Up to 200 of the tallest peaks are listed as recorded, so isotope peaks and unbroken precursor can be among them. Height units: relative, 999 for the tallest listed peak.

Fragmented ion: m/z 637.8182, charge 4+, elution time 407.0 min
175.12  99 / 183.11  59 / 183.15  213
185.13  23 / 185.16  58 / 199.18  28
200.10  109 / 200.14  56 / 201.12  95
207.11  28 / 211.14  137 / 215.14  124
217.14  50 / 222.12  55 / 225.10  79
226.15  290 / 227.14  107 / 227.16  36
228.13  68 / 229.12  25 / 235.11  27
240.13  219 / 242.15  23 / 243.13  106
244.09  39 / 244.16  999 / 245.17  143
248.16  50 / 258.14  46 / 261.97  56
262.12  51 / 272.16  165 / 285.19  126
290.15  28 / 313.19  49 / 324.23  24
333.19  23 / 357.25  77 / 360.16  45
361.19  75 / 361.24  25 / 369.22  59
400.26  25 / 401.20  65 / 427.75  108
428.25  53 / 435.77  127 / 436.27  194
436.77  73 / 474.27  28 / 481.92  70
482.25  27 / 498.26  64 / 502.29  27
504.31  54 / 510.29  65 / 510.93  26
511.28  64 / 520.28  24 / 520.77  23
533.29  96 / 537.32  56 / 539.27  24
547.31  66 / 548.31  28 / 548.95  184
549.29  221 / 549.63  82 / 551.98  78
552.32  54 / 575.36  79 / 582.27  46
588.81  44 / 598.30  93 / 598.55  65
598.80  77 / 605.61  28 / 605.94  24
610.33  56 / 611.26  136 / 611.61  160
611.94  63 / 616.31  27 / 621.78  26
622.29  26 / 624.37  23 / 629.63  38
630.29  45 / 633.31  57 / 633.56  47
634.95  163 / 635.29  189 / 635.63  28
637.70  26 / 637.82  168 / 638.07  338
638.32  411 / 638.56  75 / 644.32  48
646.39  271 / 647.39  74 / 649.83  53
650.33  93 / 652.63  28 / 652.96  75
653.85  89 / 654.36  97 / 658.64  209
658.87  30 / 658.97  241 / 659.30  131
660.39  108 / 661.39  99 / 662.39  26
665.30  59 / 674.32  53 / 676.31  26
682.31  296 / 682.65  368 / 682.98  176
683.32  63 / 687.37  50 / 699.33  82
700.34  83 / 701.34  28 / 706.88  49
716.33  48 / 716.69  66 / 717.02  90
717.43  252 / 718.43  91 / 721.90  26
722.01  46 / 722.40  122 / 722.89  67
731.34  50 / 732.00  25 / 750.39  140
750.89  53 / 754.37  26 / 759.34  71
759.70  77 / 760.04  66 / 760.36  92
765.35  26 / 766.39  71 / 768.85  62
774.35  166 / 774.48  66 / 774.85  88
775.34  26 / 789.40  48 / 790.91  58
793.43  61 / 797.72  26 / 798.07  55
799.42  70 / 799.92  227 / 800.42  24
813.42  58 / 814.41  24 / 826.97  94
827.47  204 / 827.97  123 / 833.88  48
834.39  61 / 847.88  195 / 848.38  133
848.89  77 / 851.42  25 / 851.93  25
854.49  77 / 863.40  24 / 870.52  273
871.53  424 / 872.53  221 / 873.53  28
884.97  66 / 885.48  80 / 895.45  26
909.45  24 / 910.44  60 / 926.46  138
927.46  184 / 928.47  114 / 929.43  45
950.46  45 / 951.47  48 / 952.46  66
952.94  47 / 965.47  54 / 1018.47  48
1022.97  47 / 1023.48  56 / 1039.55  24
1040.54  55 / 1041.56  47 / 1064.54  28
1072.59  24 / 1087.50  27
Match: SALEKDDSTASHSFAFHAAAFLPK, near certain
Calculated monoisotopic mass: 2547.2394 Da
Precursor error: +1.7 ppm
Explained intensity: 45%
Bonds covered: 18 of 23
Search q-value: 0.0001
Protein match: Dolichyl-diphosphooligosaccharide--protein glycosyltransferase subunit 2 (TRIADDRAFT_64329, B3SAA0)
Position in protein: 147-170
Peak identities:
- 244.16: y2
- 357.25: y3
- 504.31: y4
- 575.36: y5
- 646.39: y6
- 717.43: y7
- 854.49: y8
- 427.75: y8²⁺
- 1072.59: y10
- 610.33: y11²⁺
- 653.85: y12²⁺
- 481.92: y13³⁺
- 510.93: y14³⁺
- 895.45: y17²⁺
- 716.69: y20³⁺
- 759.70: y21³⁺
- 598.30: y22⁴⁺
- 272.16: b3
- 401.20: b4
- 644.32: b6
- 759.34: b7
- 1018.47: b10
- 621.78: b12²⁺
- 665.30: b13²⁺
- 774.35: b15²⁺
- 847.88: b16²⁺
- 634.95: b18³⁺
- 658.64: b19³⁺
- 1022.97: b20²⁺
- 682.31: b20³⁺
- 731.34: b21³⁺
- 226.15: y2-H2O
- 227.14: y2-NH3
- 511.28: b5-H2O
- 1087.50: b11-H2O
- 765.35: b15-H2O²⁺
- 633.31: precursor-H2O⁴⁺
- 633.56: precursor-NH3⁴⁺
- 637.82: precursor⁴⁺
- 290.15: int. AAF
- 361.19: int. AAAF
- 227.16: y2-H2O M+1
- 245.17: y2 M+1
- 428.25: y8²⁺ M+1
- 482.25: y13³⁺ M+1
- 598.55: y22⁴⁺ M+1
- 598.80: y22⁴⁺ M+2
- 622.29: b12²⁺ M+1
- 635.29: b18³⁺ M+1
- 635.63: b18³⁺ M+2
- 638.07: precursor⁴⁺ M+1
- 638.32: precursor⁴⁺ M+2
- 638.56: precursor⁴⁺ M+3
- 647.39: y6 M+1
- 658.97: b19³⁺ M+1
- 659.30: b19³⁺ M+2
- 682.65: b20³⁺ M+1
- 682.98: b20³⁺ M+2
- 683.32: b20³⁺ M+3
- 717.02: y20³⁺ M+1
- 760.04: y21³⁺ M+1
- 774.85: b15²⁺ M+1
- 775.34: b15²⁺ M+2
- 848.38: b16²⁺ M+1
- 848.89: b16²⁺ M+2
- 1023.48: b20²⁺ M+1

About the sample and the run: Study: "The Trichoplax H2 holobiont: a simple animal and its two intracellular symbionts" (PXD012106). Taxon: Trichoplax sp. H2. Recorded for this sample: material: whole animals. Proteins were cut into peptides with trypsin. Which instrument and fragmentation? Q Exactive and HCD.